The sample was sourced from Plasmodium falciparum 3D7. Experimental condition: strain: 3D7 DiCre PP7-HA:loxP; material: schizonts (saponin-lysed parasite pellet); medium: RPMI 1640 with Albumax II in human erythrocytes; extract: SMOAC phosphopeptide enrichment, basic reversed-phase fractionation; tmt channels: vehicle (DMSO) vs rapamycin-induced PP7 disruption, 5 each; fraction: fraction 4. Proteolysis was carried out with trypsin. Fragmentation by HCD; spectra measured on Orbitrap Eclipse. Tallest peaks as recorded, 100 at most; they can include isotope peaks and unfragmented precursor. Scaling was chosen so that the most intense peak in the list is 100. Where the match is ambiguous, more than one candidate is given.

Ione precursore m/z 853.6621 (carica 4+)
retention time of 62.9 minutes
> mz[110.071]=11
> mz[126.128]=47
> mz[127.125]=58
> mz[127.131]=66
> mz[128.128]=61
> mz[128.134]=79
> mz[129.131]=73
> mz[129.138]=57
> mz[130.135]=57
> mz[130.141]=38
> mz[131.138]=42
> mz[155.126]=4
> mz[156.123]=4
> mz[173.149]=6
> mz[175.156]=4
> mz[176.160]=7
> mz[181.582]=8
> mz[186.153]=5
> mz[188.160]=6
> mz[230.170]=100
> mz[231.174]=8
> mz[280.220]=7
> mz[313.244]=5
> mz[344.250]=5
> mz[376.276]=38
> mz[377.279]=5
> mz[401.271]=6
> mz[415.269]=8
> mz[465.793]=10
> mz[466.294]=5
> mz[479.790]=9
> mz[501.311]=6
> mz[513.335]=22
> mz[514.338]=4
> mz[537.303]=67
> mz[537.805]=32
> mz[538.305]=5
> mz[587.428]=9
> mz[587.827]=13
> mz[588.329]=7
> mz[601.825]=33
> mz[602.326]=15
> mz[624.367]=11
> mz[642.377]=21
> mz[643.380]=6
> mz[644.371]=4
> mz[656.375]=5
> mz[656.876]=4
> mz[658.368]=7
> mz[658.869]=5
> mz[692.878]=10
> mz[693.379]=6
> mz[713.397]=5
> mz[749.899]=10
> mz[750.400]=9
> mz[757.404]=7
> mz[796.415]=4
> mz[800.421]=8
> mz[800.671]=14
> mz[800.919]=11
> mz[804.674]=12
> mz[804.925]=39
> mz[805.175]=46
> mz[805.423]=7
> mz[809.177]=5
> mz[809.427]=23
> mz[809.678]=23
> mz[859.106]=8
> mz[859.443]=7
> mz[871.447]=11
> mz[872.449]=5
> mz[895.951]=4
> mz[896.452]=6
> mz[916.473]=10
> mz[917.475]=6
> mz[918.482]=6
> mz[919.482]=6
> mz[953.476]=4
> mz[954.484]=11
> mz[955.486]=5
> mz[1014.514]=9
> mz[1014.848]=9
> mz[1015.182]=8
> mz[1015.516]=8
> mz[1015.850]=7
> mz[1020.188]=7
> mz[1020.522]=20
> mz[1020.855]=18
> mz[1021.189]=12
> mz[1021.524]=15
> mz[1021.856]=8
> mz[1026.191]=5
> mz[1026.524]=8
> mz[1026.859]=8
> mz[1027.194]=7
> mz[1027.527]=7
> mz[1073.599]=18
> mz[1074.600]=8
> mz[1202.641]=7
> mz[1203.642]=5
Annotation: 376.276 -> y(1), 513.335 -> y(2), 642.377 -> y(3), 757.404 -> y(4), 871.447 -> y(5), 587.428 -> b(1), 415.269 -> b(3)^2, 479.790 -> b(4)^2, 1073.599 -> b(5), 537.303 -> b(5)^2, 1202.641 -> b(6), 601.825 -> b(6)^2, 658.368 -> b(7)^2, 624.367 -> y(3)-18, 954.484 -> y(6)-98, 656.375 -> y(7)-98^2, 713.397 -> y(8)-98^2, 916.473 -> y(11)-98^2, 692.878 -> b(8)-98^2, 749.899 -> b(9)-98^2, 895.951 -> b(11)-98^2, 110.071 -> imm(H), 230.170 -> cleaved tag, 126.128 -> tag reporter, 127.125 -> tag reporter, 127.131 -> tag reporter, 128.128 -> tag reporter, 128.134 -> tag reporter, 129.131 -> tag reporter, 129.138 -> tag reporter, 130.135 -> tag reporter, 130.141 -> tag reporter, 131.138 -> tag reporter, 231.174 -> cleaved tag isotope, 377.279 -> y(1) isotope, 514.338 -> y(2) isotope, 537.805 -> b(5)^2 isotope, 538.305 -> b(5)^2 2nd isotope, 602.326 -> b(6)^2 isotope, 643.380 -> y(3) isotope, 656.876 -> y(7)-98^2 isotope, 658.869 -> b(7)^2 isotope, 693.379 -> b(8)-98^2 isotope, 750.400 -> b(9)-98^2 isotope, 872.449 -> y(5) isotope, 896.452 -> b(11)-98^2 isotope, 955.486 -> y(6)-98 isotope, 1074.600 -> b(5) isotope, 1203.642 -> b(6) isotope
ID: [TMT6plex]-K[TMT6plex]QNEDEIS[Phospho]NYENK[TMT6plex]T[Phospho]NDEHK[TMT6plex]
How sure: 98%
Not ruled out: none found
Modified residues: a TMT 6/10/11-plex tag on the N-terminus, a TMT 6/10/11-plex tag on K1, phosphorylation on S8, a TMT 6/10/11-plex tag on K13, phosphorylation on T14 and a TMT 6/10/11-plex tag on K19
Elemental formula: C127[13C]16H229N33[15N]4O54P2
Theoretical neutral mass: 3410.6204 Da
Precursor error: -0.3 ppm
Intensity explained: 70%
Bonds covered: 11 of 18
Source protein: peptidylprolyl isomerase (PF3D7_0812500, Q8IAW1)
Organism: Plasmodium falciparum
Order not shown by the fragments: Q2-N3, S8-T14